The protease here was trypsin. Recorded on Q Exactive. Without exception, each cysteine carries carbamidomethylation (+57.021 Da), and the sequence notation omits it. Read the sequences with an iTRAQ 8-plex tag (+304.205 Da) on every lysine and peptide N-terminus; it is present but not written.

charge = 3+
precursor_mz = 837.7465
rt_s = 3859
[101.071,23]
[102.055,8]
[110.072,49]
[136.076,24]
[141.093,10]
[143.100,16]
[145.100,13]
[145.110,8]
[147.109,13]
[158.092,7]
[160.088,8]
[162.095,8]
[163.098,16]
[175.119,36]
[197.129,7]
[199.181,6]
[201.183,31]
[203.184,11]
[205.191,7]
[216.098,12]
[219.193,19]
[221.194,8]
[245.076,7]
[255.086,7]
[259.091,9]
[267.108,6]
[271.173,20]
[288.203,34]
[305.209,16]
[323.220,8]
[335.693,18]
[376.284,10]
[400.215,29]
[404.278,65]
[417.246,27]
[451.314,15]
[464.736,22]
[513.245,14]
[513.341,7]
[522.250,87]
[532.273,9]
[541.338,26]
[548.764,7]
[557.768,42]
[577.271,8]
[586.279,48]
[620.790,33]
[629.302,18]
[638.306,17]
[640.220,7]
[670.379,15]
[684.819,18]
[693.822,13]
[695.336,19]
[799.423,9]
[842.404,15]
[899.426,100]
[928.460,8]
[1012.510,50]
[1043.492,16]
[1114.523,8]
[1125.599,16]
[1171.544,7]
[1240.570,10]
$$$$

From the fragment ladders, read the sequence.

At charge 3+, a precursor m/z of 837.7465 gives a neutral mass of 2510.218 Da.

The y series is read from the C-terminus and starts from water plus a proton (19.018):
y1 175.119: +156.101 = R
y2 288.203: +113.084 = L/I
y3 417.246: +129.043 = E
y4 532.273: +115.027 = D
y5 695.336: +163.063 = Y
y6 842.404: +147.068 = F
y7 899.426: +57.022 = G
y8 1012.510: +113.084 = L/I
y9 1125.599: +113.089 = L/I
Spacing between the final y ion and MH+: 1385.63 = a stretch that the mass alone does not identify

b series (read from the N-terminus; start 1.007, a proton):
b1 404.278: +403.271 = V with the terminal +304.21
b2 541.338: +137.060 = H
b3 670.379: +129.041 = E
b4 799.423: +129.044 = E
b5 928.460: +129.037 = E
b6 1043.492: +115.032 = D
b7 1114.523: +71.031 = A
b8 1171.544: +57.021 = G

From b 1171.544, y 1125.599 and the neutral mass: 215.09 = possibly N + T, or Q + S (order not shown)

These steps get as far as VHEEEDAG<gap 215.09>LLGFYDELR, leaving the gaps open. Any L could be I.

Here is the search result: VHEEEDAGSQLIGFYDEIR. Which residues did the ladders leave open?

Gap 215.09 -> SQ (215.091)
Peptide mass: 2510.223 Da (calculated).

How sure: 99%
Interpreted peaks:
101.07,Q immonium
102.06,E immonium
110.07,H immonium
136.08,Y immonium
158.09,y(1)-NH3
175.12,y(1)
216.10,internal-SQ
245.08,internal-ED
259.09,internal-EE
267.11,internal-HE
271.17,b(2)(2+)
288.20,y(2)
305.21,whole tag
335.69,b(3)(2+)
376.28,a(1)
400.22,b(4)(2+)
404.28,b(1)
417.25,y(3)
464.74,b(5)(2+)
513.25,b(6)-H2O(2+)
513.34,a(2)
522.25,b(6)(2+)
532.27,y(4)
541.34,b(2)
548.76,b(7)-H2O(2+)
557.77,b(7)(2+)
577.27,b(8)-H2O(2+)
586.28,b(8)(2+)
620.79,b(9)-H2O(2+)
670.38,b(3)
684.82,b(10)-H2O(2+)
693.82,b(10)(2+)
695.34,y(5)
799.42,b(4)
842.40,y(6)
899.43,y(7)
928.46,b(5)
1012.51,y(8)
1043.49,b(6)
1114.52,b(7)
1125.60,y(9)
1171.54,b(8)
1240.57,b(9)-H2O